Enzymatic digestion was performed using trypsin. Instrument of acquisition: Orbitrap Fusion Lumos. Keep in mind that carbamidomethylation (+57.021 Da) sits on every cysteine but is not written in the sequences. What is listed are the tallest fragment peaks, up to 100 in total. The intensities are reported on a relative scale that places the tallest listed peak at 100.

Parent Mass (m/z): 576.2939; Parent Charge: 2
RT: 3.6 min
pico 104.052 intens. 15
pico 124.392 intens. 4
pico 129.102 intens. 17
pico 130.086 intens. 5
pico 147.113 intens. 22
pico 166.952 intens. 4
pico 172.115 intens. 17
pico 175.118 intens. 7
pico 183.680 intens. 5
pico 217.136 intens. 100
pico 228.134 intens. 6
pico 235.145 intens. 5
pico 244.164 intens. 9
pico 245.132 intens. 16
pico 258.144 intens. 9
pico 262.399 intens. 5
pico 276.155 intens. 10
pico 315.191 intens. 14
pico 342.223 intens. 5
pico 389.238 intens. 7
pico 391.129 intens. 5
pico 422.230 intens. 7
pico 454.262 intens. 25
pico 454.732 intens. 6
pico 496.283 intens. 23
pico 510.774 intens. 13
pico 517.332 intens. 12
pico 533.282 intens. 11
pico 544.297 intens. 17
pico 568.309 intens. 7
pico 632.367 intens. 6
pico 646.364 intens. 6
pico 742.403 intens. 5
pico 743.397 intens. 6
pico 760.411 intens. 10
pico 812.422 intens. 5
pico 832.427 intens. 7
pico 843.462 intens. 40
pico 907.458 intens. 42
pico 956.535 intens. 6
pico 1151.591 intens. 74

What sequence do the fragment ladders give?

Precursor m/z = 576.2939, charge = 2+, neutral mass = 1150.573 Da.

y series, read from the C-terminus, beginning at water plus a proton (19.018):
y1 147.113: +128.095 = K
y2 276.155: +129.042 = E
y3 389.238: +113.083 = L/I
y4 517.332: +128.094 = K
y5 632.367: +115.035 = D
y6 760.411: +128.044 = Q
y7 907.458: +147.047 = M(+15.99)
Final y -> MH+: 244.12 = a gap (could be F + P, or L/I + M, in either order)

What the steps support is <244.12>M(+15.99)QDKLEK; they leave the rest open. L = Leu or Ile.

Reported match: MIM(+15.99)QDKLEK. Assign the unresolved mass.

The gap of 244.12 is MI, calculated 244.125.
The whole peptide comes to 1150.573 Da, against 1150.573 measured.

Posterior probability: 0.99
Peak annotations: 147.113 [y1], 276.155 [y2], 389.238 [y3], 517.332 [y4], 632.367 [y5], 760.411 [y6], 907.458 [y7], 510.774 [y8(2+)], 245.132 [b2], 129.102 [y1-18], 130.086 [y1-17], 258.144 [y2-18], 742.403 [y6-18], 743.397 [y6-17], 843.462 [y7-64], 956.535 [y8-64], 217.136 [a2], 544.297 [p-64(2+)], 391.129 [int(M(+15.99)QD)], 104.052 [M immonium]